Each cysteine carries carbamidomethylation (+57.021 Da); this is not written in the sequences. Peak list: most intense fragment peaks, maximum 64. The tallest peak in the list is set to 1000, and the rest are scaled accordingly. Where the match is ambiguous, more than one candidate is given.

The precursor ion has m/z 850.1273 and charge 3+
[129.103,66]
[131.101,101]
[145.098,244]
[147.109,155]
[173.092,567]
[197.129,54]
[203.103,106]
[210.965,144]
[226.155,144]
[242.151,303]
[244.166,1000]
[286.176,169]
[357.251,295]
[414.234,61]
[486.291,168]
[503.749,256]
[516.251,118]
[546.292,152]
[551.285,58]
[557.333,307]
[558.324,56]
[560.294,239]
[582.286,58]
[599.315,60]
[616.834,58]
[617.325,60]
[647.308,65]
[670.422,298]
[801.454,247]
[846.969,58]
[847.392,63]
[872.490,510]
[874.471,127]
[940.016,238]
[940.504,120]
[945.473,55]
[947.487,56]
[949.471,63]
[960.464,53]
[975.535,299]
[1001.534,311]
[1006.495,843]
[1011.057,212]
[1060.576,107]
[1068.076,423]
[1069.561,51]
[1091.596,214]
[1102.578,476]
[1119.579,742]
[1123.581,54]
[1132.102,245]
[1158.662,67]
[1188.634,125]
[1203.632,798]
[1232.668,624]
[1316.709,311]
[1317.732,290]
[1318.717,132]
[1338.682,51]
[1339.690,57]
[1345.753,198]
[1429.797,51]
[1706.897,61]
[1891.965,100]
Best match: unassigned
Precursor neutral mass: 2547.360 Da

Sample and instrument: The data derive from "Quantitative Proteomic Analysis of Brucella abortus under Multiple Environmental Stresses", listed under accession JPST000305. The sample is from Brucella abortus. The sample: strain: 104-M; material: cells. Peptides were generated by digestion with trypsin. Acquisition was done on Q Exactive.